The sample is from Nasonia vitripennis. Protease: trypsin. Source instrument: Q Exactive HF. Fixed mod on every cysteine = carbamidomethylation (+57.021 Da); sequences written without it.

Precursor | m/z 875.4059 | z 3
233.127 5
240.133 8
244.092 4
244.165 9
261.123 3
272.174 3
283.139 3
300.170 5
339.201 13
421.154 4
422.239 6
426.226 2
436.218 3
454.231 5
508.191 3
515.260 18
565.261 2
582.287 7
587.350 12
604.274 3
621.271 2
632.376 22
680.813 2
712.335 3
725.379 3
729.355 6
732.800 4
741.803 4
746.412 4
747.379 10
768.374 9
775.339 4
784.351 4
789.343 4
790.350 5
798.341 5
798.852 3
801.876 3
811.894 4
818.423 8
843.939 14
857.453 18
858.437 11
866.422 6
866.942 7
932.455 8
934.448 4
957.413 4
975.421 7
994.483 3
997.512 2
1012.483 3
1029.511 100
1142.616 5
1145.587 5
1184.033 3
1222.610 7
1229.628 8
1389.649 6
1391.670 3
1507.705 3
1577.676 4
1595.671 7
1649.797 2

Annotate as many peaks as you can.
PY-CO internal 233.13
b2-H2O 240.13
PY internal 261.12
GQP internal 283.14
PYC internal 421.15
y9^2 515.26
y5 587.35
PYCSL internal 621.27
b12-H2O^2 732.80
b12^2 741.80
y6 747.38
b13-H2O^2 789.34
b6 790.35
b13^2 798.34
y7 818.42
y8 932.46
b8-H2O 957.41
b8 975.42
y9-NH3 1012.48
y9 1029.51
y10 1142.62
y20^2 1184.03
y11 1229.63
y12 1389.65
b13-H2O 1577.68
b13 1595.67
y14 1649.80

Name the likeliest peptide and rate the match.
EKCDEKGQPYCSLPNACPLTTR (very strong, 99%)

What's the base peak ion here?
m/z 1029.511 is identified as y9, representing the last 9 residues (PNACPLTTR), charge 1+.